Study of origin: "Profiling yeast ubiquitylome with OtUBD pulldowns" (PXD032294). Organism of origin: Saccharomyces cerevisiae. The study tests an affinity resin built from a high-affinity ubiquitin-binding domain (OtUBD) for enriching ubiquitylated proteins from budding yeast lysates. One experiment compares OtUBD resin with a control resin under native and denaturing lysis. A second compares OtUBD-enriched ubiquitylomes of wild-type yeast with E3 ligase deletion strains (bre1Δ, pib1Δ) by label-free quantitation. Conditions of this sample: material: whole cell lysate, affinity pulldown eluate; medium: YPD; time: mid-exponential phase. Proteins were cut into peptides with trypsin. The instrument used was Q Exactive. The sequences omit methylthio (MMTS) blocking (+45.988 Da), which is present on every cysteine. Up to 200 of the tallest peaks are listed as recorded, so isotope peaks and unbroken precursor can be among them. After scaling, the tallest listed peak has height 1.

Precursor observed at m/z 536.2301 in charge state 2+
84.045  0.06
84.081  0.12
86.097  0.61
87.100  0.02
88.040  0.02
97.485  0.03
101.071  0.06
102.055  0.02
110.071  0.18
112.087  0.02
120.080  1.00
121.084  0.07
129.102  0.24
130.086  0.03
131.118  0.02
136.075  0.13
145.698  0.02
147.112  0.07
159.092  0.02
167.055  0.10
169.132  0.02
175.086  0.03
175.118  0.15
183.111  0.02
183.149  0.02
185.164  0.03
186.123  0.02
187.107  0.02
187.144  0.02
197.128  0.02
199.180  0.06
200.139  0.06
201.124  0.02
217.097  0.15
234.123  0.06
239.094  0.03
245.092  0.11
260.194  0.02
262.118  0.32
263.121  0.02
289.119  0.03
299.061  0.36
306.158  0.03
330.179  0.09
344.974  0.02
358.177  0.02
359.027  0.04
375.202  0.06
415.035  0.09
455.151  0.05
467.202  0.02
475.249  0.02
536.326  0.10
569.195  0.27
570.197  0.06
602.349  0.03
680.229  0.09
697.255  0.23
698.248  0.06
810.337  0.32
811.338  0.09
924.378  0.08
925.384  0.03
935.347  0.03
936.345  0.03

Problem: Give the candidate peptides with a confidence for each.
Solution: FNLQNCMR
Estimated probability: 0.99

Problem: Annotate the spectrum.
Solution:
120.080 imm F
86.097 imm L/I
810.337 y6
262.118 b2
569.195 y4
697.255 y5
175.118 y1
245.092 b2-NH3
680.229 y5-NH3
811.338 y6 13C
924.378 y7
121.084 imm F 13C
234.123 a2
570.197 y4 13C
101.071 imm Q
84.045 imm Q-NH3
375.202 b3
455.151 y3
306.158 y2
925.384 y7 13C
263.121 b2 13C
87.100 imm L/I 13C
112.087 imm R-NH3
358.177 b3-NH3

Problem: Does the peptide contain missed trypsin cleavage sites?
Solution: No.

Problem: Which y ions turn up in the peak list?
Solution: y1, y2, y3, y4, y5, y6 and y7.

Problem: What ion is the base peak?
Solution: The peak at m/z 120.080 comes from imm F, that is, the immonium ion of phenylalanine.